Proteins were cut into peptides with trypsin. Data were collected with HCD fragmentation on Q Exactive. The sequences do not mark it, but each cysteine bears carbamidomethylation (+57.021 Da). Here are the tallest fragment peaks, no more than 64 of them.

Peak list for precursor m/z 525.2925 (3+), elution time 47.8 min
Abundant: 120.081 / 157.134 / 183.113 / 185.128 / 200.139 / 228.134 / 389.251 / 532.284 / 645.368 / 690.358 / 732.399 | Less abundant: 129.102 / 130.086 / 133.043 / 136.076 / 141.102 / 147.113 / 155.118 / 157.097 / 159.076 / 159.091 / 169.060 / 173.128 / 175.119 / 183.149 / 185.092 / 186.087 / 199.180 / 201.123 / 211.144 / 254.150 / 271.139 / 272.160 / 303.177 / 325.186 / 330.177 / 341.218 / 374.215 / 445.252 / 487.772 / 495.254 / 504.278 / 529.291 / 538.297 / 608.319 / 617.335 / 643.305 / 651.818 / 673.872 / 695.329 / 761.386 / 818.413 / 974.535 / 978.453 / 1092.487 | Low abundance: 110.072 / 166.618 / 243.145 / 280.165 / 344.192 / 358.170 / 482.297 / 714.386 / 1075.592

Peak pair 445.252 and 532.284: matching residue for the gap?
The spacing comes out at 87.032. That corresponds to serine (S), residue mass 87.032.

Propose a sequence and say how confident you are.
NLISATK[GG]SLSAAQR
Chance of being right: 0.99

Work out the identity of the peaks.
200.139: a2
532.284: y5
732.399: y7
228.134: b2
183.113: internal IS-H2O
645.368: y6
445.252: y4
374.215: y3
341.218: b3
538.297: y9^2+
175.119: y1
201.123: internal IS
272.160: internal ISA
974.535: y8
159.076: internal SA
617.335: y11^2+
271.139: internal AAQ
173.128: internal IS-CO
487.772: y8^2+
673.872: y12^2+
303.177: y2
330.177: internal K[GG]S
529.291: y9-H2O^2+
254.150: internal ISA-H2O
358.170: internal SAAQ
1075.592: y9
714.386: y7-H2O
344.192: internal TK[GG]